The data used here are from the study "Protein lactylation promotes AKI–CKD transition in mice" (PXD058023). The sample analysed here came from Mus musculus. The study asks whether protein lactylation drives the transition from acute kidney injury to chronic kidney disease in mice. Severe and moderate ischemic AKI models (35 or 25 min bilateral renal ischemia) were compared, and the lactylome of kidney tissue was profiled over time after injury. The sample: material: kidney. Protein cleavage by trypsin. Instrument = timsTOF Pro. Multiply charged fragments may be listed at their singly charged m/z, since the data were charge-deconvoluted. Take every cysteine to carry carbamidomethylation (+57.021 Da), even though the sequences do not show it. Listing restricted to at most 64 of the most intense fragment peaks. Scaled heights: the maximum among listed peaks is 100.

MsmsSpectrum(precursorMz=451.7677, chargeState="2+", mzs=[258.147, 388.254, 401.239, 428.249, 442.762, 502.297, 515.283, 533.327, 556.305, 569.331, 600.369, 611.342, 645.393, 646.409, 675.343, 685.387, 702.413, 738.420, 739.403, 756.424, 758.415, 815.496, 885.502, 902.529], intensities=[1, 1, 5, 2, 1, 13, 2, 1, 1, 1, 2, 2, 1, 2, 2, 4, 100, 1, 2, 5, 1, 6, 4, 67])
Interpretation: SIK(+72.02)NIQK, 75%; or something unlisted, 25%
Precursor neutral mass: 901.521 Da
Peak labels: [(258.147, "b4 2+"), (388.254, "y3"), (401.239, "b3"), (428.249, "int. IK(+72.02)N"), (442.762, "p-H2O 2+"), (502.297, "y4"), (515.283, "b4"), (556.305, "int. K(+72.02)NIQ"), (611.342, "b5-NH3"), (685.387, "y5-NH3"), (702.413, "y5"), (738.420, "b6-H2O"), (739.403, "b6-NH3"), (756.424, "b6"), (815.496, "y6"), (902.529, "p")]